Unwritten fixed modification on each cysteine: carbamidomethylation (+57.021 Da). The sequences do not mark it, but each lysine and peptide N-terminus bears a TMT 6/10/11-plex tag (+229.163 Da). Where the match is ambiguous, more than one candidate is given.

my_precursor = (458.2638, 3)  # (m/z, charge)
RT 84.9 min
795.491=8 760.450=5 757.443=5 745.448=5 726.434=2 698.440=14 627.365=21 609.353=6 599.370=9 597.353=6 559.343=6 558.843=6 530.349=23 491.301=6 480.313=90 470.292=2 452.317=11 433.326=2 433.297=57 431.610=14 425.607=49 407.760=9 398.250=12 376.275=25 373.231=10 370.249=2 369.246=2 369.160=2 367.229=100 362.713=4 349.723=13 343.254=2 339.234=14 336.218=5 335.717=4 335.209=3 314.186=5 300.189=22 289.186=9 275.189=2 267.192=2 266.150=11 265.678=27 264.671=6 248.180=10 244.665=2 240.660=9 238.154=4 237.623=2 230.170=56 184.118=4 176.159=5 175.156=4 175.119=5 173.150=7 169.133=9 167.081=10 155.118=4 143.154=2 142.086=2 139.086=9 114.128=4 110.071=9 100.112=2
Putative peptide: HLPVS[Phospho]PGK
Posterior probability: 99%
Other contenders: n/a
Modified residues: phosphorylation on S5
Monoisotopic mass: 1371.7681 Da
Precursor error: +1.0 ppm
Share of listed intensity explained: 72%
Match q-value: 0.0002
From protein: Ankyrin-2 (Ank2, Q8C8R3)
Position in protein: 1921-1928
Species: Mus musculus
Neutral mass: 1371.770 Da
Order taken from the database: V4-S5
Explained peaks: 367.229 b1, 480.313 b2, 433.297 y2, 230.170 tag ion, 425.607 prec-H3PO4(3+), 265.678 y3(2+), 376.275 y1, 530.349 y3, 300.189 y4-H3PO4(2+), 698.440 y5-H3PO4, 339.234 a1, 349.723 y5-H3PO4(2+), 398.250 y6-H3PO4(2+), 452.317 a2, 373.231 b5-H3PO4(2+), 289.186 b3(2+), 599.370 y4-H3PO4, 110.071 imm(H), 240.660 b2(2+), 795.491 y6-H3PO4, 745.448 b5-H3PO4, 184.118 b1(2+)

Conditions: The sample was prepared from Mus musculus. The sample: method: TMT labelled, phosphopeptide enrichment, LC-MS/MS. Protease: trypsin. These are HCD spectra.